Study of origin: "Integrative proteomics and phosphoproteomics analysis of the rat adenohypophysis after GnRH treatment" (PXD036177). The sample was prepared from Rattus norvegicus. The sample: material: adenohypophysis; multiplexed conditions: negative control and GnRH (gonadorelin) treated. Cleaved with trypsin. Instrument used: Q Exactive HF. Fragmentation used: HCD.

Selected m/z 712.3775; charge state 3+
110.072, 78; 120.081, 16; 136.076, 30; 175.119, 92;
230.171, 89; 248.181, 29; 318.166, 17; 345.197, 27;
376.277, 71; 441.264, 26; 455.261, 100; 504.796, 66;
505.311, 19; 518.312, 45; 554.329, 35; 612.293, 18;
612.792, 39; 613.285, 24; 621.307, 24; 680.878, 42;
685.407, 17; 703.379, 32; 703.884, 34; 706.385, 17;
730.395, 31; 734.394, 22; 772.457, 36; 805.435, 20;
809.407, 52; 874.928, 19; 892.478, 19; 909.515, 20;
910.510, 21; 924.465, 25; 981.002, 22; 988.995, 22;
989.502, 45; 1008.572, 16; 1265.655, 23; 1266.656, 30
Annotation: y1 +R at 175.119, y4 +MVL at 518.312, y6 +PD at 730.395, b1 +(+229.16)-D at 345.197, b3 +FE at 621.307, b4 +L at 734.394, b5 +A at 805.435, b10 2+ at 703.379, b12 2+ +PD at 809.407, b13 2+ +M at 874.928, b14 2+ +V at 924.465, b15 2+ +L at 981.002, imm. F at 120.081, whole tag at 230.171, b10 2+ isotope at 703.884
Top hit: (+229.16)-DFELASTQQRPDMVLR
Est. probability: 0.99
Monoisotopic mass: 2134.1044 Da
Bonds covered: 9 of 15
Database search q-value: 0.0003
From protein: TBC1 domain family member 20 (Tbc1d20, F7EVY6)
Protein positions: 326-341
Residues whose order the peaks leave open: F2-E3, S6-R10, P11-D12